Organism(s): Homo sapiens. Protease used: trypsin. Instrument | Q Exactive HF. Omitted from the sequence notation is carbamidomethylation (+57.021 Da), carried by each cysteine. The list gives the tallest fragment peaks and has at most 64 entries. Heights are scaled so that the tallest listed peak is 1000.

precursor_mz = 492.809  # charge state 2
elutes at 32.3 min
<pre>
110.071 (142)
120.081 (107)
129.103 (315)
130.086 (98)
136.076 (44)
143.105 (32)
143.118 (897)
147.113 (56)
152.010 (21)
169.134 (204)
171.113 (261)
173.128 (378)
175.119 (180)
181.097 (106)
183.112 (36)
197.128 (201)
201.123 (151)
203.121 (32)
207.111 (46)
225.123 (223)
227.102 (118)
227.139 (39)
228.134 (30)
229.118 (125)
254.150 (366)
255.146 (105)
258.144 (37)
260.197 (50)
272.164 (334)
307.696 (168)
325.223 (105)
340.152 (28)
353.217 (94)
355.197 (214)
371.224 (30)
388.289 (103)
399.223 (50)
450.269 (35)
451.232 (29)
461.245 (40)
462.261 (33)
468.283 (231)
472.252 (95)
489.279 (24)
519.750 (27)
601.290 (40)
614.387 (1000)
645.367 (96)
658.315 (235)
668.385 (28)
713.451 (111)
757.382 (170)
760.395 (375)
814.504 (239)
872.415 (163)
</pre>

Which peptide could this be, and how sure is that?
GITVPEKLK - near certain

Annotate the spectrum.
129.103: y1-H2O, 130.086: y1-NH3, 143.118: a2, 147.113: y1, 169.134: internal VP-CO, 171.113: b2, 173.128: internal TV-CO, 183.112: internal TV-H2O, 197.128: internal VP, 201.123: internal TV, 227.102: internal PE, 254.150: b3-H2O, 258.144: internal EK, 260.197: y2, 272.164: b3, 307.696: y5++, 353.217: b4-H2O, 355.197: internal PEK, 371.224: b4, 388.289: y3, 450.269: b5-H2O, 468.283: b5, 614.387: y5, 713.451: y6, 814.504: y7

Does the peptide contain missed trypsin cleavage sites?
1 altogether: after K7.

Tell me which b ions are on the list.
b2, b3, b4 and b5.